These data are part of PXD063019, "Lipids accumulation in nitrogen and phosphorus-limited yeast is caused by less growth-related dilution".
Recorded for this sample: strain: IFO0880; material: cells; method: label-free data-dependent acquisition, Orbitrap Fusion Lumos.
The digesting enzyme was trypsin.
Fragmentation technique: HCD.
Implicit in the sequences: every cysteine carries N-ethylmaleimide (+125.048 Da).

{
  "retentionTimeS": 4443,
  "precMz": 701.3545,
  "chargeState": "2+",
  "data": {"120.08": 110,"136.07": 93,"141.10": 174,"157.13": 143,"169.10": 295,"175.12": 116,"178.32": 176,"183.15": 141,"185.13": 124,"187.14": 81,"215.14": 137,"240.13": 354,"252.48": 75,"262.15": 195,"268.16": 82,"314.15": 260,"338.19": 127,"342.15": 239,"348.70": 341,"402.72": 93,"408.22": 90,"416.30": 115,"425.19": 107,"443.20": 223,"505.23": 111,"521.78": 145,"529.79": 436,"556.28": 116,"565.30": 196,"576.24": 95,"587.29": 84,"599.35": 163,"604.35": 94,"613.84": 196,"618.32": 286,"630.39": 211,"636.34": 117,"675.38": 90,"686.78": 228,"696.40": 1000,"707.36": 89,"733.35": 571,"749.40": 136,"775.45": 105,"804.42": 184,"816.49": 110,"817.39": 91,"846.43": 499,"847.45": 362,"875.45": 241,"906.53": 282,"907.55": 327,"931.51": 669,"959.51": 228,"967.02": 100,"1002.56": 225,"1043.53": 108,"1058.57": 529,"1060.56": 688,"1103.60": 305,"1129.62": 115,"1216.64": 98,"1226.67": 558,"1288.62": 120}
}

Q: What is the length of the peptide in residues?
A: Residues: 11.

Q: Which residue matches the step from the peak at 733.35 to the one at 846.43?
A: Gap: 113.08 | Match: leucine or isoleucine (L/I) | Residue mass: 113.08

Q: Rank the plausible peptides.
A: ICTLIDLQDSR [very strong, 99%]

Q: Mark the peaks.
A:
175.12 → y1
262.15 → y2
314.15 → a2
342.15 → b2
425.19 → b3-H2O
443.20 → b3
505.23 → y4
521.78 → y9-H2O++
556.28 → b4
618.32 → y5
733.35 → y6
846.43 → y7
959.51 → y8
1043.53 → y9-NH3
1060.56 → y9
1288.62 → y10

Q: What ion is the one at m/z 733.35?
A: What appears at m/z 733.35 is y6, namely the last 6 residues (DLQDSR), charge 1+.

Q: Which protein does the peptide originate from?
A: Clathrin light chain (RHTO0S_02e11430g, A0A061AHW3, Rhodotorula toruloides), residues 229 to 239 (not unique: other genes encoding it, 2).

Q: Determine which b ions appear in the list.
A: b2, b3 and b4.